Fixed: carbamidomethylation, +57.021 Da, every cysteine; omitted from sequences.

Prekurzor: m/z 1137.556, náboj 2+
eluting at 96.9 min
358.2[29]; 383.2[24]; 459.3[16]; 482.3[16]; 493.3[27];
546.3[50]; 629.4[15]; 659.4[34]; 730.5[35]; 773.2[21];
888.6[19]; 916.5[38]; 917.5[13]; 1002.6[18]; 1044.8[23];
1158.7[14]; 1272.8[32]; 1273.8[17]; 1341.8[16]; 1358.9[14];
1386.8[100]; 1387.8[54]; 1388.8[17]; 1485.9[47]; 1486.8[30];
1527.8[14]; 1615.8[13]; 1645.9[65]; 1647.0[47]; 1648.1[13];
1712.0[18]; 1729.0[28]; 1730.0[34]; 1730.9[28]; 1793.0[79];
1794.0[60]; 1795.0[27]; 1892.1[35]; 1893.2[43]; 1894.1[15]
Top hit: WPVVFCVNNNQWAISTPNK
Posterior probability: 99%
Elemental formula: C104H152N28O28S | Theoretical neutral mass: 2273.1052 Da | Intensity explained: 88% | Bonds covered: 13 of 18 | Protein match: Pyruvate dehydrogenase E1 component subunit alpha (pdhA, Q601D7) | Neutral mass: 2273.097 Da | Residues the ladder does not order: W1-V3, N10-Q11, P17-K19
Fragment ions:
y3: 358.2
b3: 383.2
y4: 459.3
b4: 482.3
y5: 546.3
b5: 629.4
y6: 659.4
y7: 730.5
b7: 888.6
y8: 916.5
y8 13C: 917.5
b8: 1002.6
y9 or y18++: 1044.8
y10: 1158.7
y11: 1272.8
y11 13C: 1273.8
b11-NH3: 1341.8
b11: 1358.9
y12: 1386.8
y12 13C: 1387.8
y13: 1485.9
y13 13C: 1486.8
b12-NH3: 1527.8
b13: 1615.8
y14: 1645.9
y14 13C: 1647.0
b14-NH3: 1712.0
b14: 1729.0
b14 13C: 1730.0
y15: 1793.0
y15 13C: 1794.0
y16: 1892.1
y16 13C: 1893.2

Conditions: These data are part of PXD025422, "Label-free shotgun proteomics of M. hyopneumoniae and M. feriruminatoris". Species in the dataset: Mesomycoplasma hyopneumoniae 232 and Mycoplasma feriruminatoris. The sample: strain: 232; material: cells; medium: Hayflick medium without glucose with 0.5% sodium pyruvate; time: 48 h growth. Enzyme used for proteolysis: trypsin. Note that the data were acquired on LTQ Orbitrap Velos with CID fragmentation. Fragment tolerance: 0.5 m/z.